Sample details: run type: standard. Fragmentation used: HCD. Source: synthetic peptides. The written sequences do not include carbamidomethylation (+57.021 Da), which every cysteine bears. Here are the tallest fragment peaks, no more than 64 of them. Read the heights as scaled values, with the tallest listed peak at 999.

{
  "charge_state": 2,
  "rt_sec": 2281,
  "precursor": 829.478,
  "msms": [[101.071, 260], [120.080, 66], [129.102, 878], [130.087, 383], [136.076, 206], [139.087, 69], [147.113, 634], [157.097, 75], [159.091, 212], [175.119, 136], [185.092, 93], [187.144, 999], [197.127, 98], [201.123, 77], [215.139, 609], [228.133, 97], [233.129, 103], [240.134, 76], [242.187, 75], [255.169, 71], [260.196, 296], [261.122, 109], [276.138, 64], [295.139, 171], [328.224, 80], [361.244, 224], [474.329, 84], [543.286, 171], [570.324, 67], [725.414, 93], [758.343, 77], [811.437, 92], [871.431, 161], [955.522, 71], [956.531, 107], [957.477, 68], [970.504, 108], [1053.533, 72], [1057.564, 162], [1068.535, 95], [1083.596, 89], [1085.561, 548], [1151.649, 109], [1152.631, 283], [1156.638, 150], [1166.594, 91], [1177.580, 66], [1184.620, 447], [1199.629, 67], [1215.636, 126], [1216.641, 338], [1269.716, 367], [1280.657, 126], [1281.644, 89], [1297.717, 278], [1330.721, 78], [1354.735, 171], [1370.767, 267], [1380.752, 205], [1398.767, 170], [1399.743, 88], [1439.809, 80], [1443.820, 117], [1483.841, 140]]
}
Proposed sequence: TLLNQTREEVLTLK (98%)
Modifications: none
Molecular formula: C72H128N20O24
Monoisotopic mass: 1656.9410 Da
Matched intensity: 66%
Bonds covered: 9 of 13
Order not shown by the fragments: T1-L2, N4-Q5, T6-E8
Peaks accounted for: 101.071 immonium Q; 129.102 y1-H2O; 130.087 y1-NH3; 147.113 y1; 187.144 a2; 197.127 b2-H2O; 215.139 b2; 228.133 internal-LN; 242.187 y2-H2O; 260.196 y2; 328.224 b3; 361.244 y3; 474.329 y4; 543.286 b9(2+); 570.324 b5; 956.531 b8; 1057.564 a9; 1068.535 b9-NH3; 1085.561 b9; 1156.638 a10; 1184.620 b10; 1269.716 a11; 1297.717 b11; 1330.721 y11; 1370.767 a12; 1380.752 b12-H2O; 1398.767 b12; 1443.820 y12